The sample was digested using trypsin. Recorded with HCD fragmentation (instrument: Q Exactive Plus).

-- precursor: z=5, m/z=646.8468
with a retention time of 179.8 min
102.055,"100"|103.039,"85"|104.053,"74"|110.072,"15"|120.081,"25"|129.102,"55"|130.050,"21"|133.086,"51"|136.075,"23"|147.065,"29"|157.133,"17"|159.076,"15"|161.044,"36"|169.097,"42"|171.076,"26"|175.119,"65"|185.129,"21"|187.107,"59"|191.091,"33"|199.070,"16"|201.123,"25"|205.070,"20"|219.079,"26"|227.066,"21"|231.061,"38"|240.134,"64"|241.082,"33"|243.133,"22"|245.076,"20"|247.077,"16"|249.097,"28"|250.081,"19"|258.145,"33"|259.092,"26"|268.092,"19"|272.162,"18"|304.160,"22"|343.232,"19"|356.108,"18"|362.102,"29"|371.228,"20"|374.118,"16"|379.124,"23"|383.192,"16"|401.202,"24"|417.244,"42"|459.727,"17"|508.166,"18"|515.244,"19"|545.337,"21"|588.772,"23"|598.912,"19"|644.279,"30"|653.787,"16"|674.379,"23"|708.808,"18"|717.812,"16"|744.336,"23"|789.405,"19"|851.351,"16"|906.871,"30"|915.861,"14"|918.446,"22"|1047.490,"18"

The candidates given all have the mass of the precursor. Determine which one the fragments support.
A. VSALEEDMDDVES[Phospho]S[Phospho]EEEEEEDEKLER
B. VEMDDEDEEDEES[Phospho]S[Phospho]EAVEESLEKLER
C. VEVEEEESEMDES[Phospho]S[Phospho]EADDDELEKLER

Choice A, VSALEEDMDDVES[Phospho]S[Phospho]EEEEEEDEKLER.

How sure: very strong
Identified fragments: 175.119 y(1); 304.160 y(2); 417.244 y(3); 545.337 y(4); 674.379 y(5); 789.405 y(6); 918.446 y(7); 459.727 y(7)^2; 1047.490 y(8); 588.772 y(9)^2; 717.812 y(11)^2; 187.107 b(2); 258.145 b(3); 371.228 b(4); 744.336 b(7); 515.244 y(8)-18^2; 644.279 y(10)-18^2; 708.808 y(11)-18^2; 169.097 b(2)-18; 240.134 b(3)-18; 343.232 a(4); 272.162 int. SAL; 356.108 int. EED-18; 362.102 int. DMD; 374.118 int. EED; 401.202 int. SALE; 102.055 immonium E; 104.053 immonium M